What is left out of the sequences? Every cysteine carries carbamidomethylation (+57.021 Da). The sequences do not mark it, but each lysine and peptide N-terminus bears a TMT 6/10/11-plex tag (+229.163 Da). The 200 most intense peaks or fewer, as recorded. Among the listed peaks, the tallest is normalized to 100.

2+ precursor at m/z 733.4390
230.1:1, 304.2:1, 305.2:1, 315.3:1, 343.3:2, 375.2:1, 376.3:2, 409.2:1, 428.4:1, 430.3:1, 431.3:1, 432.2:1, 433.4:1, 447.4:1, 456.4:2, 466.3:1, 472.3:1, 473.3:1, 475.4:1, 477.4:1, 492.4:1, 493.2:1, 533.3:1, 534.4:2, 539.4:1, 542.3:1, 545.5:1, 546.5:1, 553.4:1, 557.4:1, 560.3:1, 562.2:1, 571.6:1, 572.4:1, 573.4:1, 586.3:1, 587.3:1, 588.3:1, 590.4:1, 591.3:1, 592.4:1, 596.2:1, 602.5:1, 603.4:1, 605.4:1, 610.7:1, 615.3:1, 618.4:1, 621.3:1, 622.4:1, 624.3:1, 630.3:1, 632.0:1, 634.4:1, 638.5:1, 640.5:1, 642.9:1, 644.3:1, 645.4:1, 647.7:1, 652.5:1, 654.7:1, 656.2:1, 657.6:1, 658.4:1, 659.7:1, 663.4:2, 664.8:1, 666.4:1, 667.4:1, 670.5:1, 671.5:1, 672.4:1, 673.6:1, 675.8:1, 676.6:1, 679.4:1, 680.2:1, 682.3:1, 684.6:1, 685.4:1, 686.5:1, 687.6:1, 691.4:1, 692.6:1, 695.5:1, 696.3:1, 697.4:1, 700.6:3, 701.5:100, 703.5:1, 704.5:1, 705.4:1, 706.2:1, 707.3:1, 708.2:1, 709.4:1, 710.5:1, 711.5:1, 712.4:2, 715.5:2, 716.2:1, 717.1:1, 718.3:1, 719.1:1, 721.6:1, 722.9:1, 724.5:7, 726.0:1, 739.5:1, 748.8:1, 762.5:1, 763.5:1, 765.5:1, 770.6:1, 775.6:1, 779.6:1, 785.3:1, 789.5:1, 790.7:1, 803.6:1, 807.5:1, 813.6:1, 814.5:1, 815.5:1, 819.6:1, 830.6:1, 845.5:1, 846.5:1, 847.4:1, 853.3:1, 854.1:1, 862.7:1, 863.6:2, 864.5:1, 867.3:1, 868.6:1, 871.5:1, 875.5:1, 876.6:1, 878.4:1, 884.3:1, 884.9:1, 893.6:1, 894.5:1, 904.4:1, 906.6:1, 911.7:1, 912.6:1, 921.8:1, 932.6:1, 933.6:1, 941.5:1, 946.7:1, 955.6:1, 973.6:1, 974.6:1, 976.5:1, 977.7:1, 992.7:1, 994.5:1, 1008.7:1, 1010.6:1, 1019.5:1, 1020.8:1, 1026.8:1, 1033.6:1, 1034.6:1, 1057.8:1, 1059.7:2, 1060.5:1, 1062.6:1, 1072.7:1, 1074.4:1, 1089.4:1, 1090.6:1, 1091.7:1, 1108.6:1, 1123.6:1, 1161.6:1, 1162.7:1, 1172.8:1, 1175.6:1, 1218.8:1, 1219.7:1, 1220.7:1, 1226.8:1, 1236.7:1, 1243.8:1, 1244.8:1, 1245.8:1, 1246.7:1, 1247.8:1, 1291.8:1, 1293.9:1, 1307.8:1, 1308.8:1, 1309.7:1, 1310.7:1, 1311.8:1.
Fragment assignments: y_3 +SAK 534.4, y_4 +E 663.4, p-H2O++ 724.5
Peptide matches:
* LLM[Oxidation]TVESAK: 90%
Precursor mass error: +0.5 ppm
Intensity explained: 5%
Bonds covered: 2 of 8
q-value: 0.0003
Source protein: Actin-histidine N-methyltransferase (SETD3, Q86TU7)
Protein positions: 127-135
Protein's organism: Homo sapiens
Observed mass: 1464.863 Da
Residues whose order the peaks leave open: L1-V5, S7-K9

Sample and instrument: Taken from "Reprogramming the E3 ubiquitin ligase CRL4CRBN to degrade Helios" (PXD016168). Source organism: Homo sapiens. Conditions of this sample: run type: fraction series; strain: Jurkat; material: cells; health: T-cell acute lymphoblastic leukemia cell line; time: 4 hours; tmt channels: vehicle (DMSO) x3, ALV1 1 µM, ALV2 1 µM; fraction: 22. Digestion protease: trypsin. Peptides were fragmented with CID and the spectra were recorded on Orbitrap Fusion Lumos. Fragment m/z values are accurate only to about 0.5.